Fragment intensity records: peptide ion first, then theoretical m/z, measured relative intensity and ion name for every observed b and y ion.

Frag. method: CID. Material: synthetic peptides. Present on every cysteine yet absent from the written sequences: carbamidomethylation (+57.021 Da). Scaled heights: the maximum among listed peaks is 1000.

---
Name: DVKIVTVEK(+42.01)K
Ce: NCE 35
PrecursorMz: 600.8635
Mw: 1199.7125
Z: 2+
mz_values: [317.218, 323.692, 343.198, 429.768, 446.261, 456.282, 493.816, 527.811, 543.350, 545.329, 555.350, 646.377, 656.398, 745.445, 755.466, 858.529, 884.509, 986.624, 1054.614]
intensity_values: [230, 10, 80, 10, 110, 370, 770, 40, 890, 120, 170, 450, 40, 1000, 50, 740, 90, 70, 50]
annotation: ["y2", "y5^2+", "b3", "y7^2+", "y3", "b4", "y8^2+", "b9^2+", "y9^2+", "y4", "b5", "y5", "b6", "y6", "b7", "y7", "b8", "y8", "b9"]

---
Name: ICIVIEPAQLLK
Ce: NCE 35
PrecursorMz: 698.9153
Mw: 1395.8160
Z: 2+
mz_values: [260.197, 274.122, 373.281, 387.206, 456.282, 486.274, 501.340, 562.358, 572.377, 599.359, 642.373, 669.429, 728.401, 798.472, 896.491, 911.556, 1010.624, 1024.550, 1123.708, 1137.634, 1250.718]
intensity_values: [50, 340, 150, 380, 20, 460, 30, 30, 40, 430, 350, 610, 260, 730, 20, 1000, 760, 90, 600, 70, 190]
annotation: ["y2", "b2", "y3", "b3", "y8^2+", "b4", "y4", "y10^2+", "y5", "b5", "y11^2+", "y6", "b6", "y7", "b8", "y8", "y9", "b9", "y10", "b10", "b11"]

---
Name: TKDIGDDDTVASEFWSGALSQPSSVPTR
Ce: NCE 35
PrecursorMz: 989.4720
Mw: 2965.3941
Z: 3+
mz_values: [373.219, 472.288, 559.320, 630.309, 643.839, 646.352, 736.878, 743.405, 745.336, 747.833, 810.412, 840.873, 860.363, 871.463, 874.934, 884.389, 912.900, 918.450, 948.418, 953.968, 958.495, 961.411, 1003.503, 1004.960, 1048.476, 1054.026, 1060.479, 1071.579, 1112.506, 1131.516, 1142.616, 1161.032, 1199.638, 1204.548, 1218.548, 1248.064, 1255.078, 1286.670, 1297.598, 1311.620, 1346.125, 1347.591, 1396.649, 1472.749, 1494.659, 1680.739]
intensity_values: [250, 50, 40, 10, 10, 20, 20, 1000, 100, 20, 40, 30, 30, 230, 10, 50, 40, 20, 110, 40, 370, 50, 10, 50, 150, 10, 100, 110, 490, 70, 30, 10, 70, 40, 20, 30, 10, 70, 480, 30, 10, 30, 20, 10, 30, 20]
annotation: ["y3", "y4", "y5", "b6", "y13^2+", "y6", "y14^2+", "y7", "b7", "b14^2+", "y15^2+", "b15^2+", "b8", "y8", "y16^2+", "b16^2+", "b17^2+", "y17^2+", "b18^2+", "y18^2+", "y9", "b9", "y19^2+", "b19^2+", "b20^2+", "y20^2+", "b10", "y10", "b21^2+", "b11", "y11", "b22^2+", "y12", "b23^2+", "b12", "b24^2+", "y24^2+", "y13", "b25^2+", "y25^2+", "b26^2+", "b13", "b27^2+", "y14", "b14", "b15"]

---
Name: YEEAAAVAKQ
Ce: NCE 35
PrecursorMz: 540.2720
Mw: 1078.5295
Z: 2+
mz_values: [258.661, 275.171, 293.113, 294.179, 329.698, 346.208, 394.219, 422.156, 445.277, 458.740, 467.237, 493.193, 516.314, 564.230, 587.351, 635.267, 658.388, 734.336, 787.431, 805.373, 916.473, 933.468]
intensity_values: [10, 250, 540, 70, 20, 490, 30, 220, 410, 20, 90, 230, 440, 180, 380, 280, 330, 680, 1000, 550, 30, 850]
annotation: ["y5^2+", "y2", "b2", "y6^2+", "y7^2+", "y3", "y8^2+", "b3", "y4", "y9^2+", "b9^2+", "b4", "y5", "b5", "y6", "b6", "y7", "b7", "y8", "b8", "y9", "b9"]

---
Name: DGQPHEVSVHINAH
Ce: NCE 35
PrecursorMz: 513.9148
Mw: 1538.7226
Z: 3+
mz_values: [156.077, 173.056, 227.114, 296.154, 301.114, 341.157, 345.688, 382.172, 389.204, 398.167, 425.688, 438.738, 454.241, 475.222, 503.259, 535.226, 543.752, 571.789, 591.300, 600.294, 620.315, 657.315, 664.269, 684.344, 690.368, 692.834, 712.855, 763.337, 777.400, 850.369, 876.469, 949.437, 1005.511]
intensity_values: [30, 40, 30, 120, 70, 40, 20, 20, 40, 40, 30, 80, 150, 20, 110, 40, 100, 200, 130, 80, 1000, 90, 60, 70, 30, 190, 40, 20, 40, 20, 40, 20, 50]
annotation: ["y1", "b2", "y2", "y5^2+", "b3", "y3", "y6^2+", "b7^2+", "y7^2+", "b4", "b8^2+", "y8^2+", "y4", "b9^2+", "y9^2+", "b5", "b10^2+", "y10^2+", "y5", "b11^2+", "y11^2+", "b12^2+", "b6", "y12^2+", "y6", "b13^2+", "y13^2+", "b7", "y7", "b8", "y8", "b9", "y9"]

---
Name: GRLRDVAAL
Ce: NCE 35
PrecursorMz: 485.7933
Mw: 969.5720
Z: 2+
mz_values: [203.139, 214.130, 242.161, 299.675, 327.214, 349.209, 373.245, 384.727, 420.246, 457.283, 598.342, 644.373, 757.457, 768.448, 839.485]
intensity_values: [90, 30, 60, 1000, 40, 50, 70, 80, 240, 290, 80, 20, 70, 10, 20]
annotation: ["y2", "b2", "b4^2+", "b5^2+", "b3", "b6^2+", "y4", "b7^2+", "b8^2+", "y8^2+", "b5", "y6", "y7", "b7", "b8"]

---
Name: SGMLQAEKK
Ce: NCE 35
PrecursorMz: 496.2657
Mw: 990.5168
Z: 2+
mz_values: [147.113, 275.208, 276.101, 302.177, 358.719, 389.185, 404.250, 423.213, 424.239, 452.750, 475.287, 517.244, 588.281, 603.346, 716.430, 717.324, 845.419, 847.471, 904.492]
intensity_values: [120, 675, 506, 24, 157, 217, 133, 36, 711, 530, 554, 133, 145, 735, 928, 1000, 169, 120, 24]
annotation: ["y1", "y2", "b3", "y5^2+", "y6^2+", "b4", "y3", "b8^2+", "y7^2+", "y8^2+", "y4", "b5", "b6", "y5", "y6", "b7", "b8", "y7", "y8"]

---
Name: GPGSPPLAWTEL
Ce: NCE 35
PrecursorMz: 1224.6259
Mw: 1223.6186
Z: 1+
mz_values: [606.325, 677.362, 829.445, 863.441, 926.498, 964.489, 1013.530, 1070.552, 1093.531, 1167.604]
intensity_values: [60, 120, 40, 190, 1000, 70, 50, 60, 150, 20]
annotation: ["b7", "b8", "y7", "b9", "y8", "b10", "y9", "y10", "b11", "y11"]

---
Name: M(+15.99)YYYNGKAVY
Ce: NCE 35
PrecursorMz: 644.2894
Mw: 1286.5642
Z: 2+
mz_values: [182.081, 281.150, 311.106, 352.187, 468.700, 474.169, 480.282, 504.218, 537.303, 553.752, 637.233, 651.346, 751.276, 808.297, 814.409, 936.392, 977.473, 1007.429, 1106.498, 1140.536]
intensity_values: [30, 60, 180, 10, 20, 300, 20, 590, 250, 1000, 10, 40, 90, 30, 320, 80, 230, 350, 460, 10]
annotation: ["y1", "y2", "b2", "y3", "b7^2+", "b3", "y4", "b8^2+", "y5", "b9^2+", "b4", "y6", "b5", "b6", "y7", "b7", "y8", "b8", "b9", "y9"]